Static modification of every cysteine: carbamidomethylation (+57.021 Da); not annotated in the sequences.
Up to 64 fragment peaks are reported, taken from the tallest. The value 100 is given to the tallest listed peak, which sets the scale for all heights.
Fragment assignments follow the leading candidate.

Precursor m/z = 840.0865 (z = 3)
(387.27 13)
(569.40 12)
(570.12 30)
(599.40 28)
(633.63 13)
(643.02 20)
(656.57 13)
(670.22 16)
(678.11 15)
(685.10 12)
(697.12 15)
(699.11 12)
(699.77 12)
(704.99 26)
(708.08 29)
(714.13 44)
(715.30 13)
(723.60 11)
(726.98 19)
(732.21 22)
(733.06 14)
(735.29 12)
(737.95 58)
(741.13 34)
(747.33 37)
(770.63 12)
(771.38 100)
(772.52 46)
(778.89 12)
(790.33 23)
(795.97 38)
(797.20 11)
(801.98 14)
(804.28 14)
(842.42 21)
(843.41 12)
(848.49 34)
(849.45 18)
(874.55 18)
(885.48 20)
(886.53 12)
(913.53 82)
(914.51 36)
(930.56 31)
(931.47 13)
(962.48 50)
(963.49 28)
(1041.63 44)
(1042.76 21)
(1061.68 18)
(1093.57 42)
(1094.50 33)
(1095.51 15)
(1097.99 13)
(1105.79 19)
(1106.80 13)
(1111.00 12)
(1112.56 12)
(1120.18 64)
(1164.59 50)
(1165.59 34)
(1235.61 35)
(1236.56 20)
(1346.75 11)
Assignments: y7 = 848.49, y8 = 962.48, y9 = 1093.57, y10 = 1164.59, y11 = 1235.61, y16++ = 874.55, b3 = 387.27, b5 = 599.40, b7 = 771.38, b8 = 842.42, b9 = 913.53, b10 = 1041.63, b13++ = 678.11, b15++ = 778.89, b22+++ = 795.97, b11-H2O++ = 569.40, b12-H2O++ = 633.63, a9 = 885.48, b7 M+1 = 772.52, b8 M+1 = 843.41, y7 M+1 = 849.45, b9 M+1 = 914.51, y8 M+1 = 963.49, b10 M+1 = 1042.76, y9 M+1 = 1094.50, y10 M+1 = 1165.59, y11 M+1 = 1236.56
Proposed sequence: TERLVGDAAKNQAAMNPRNTVFD 99%
PTMs: none
Formula: C105H172N34O36S
Theoretical neutral mass: 2517.2394 Da
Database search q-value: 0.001
Protein match: Ribosome-associated molecular chaperone sks2 (sks2, Q10284)
Taxon: Schizosaccharomyces pombe
Observed mass: 2517.238 Da
Cleavage: one end was not made by the enzyme
Stretches of unproven order: T1-R3, L4-V5, G6-D7, N11-Q12, P17-F22

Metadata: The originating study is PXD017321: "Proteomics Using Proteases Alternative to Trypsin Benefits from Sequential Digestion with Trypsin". The material is from Schizosaccharomyces pombe OY26. Experimental condition: strain: oy26; material: whole cell lysate; extract: in-gel digest with GluC. The proteins underwent Glu-C digestion. Instrument: LTQ Orbitrap Elite, CID. Fragment tolerance: 0.5 m/z.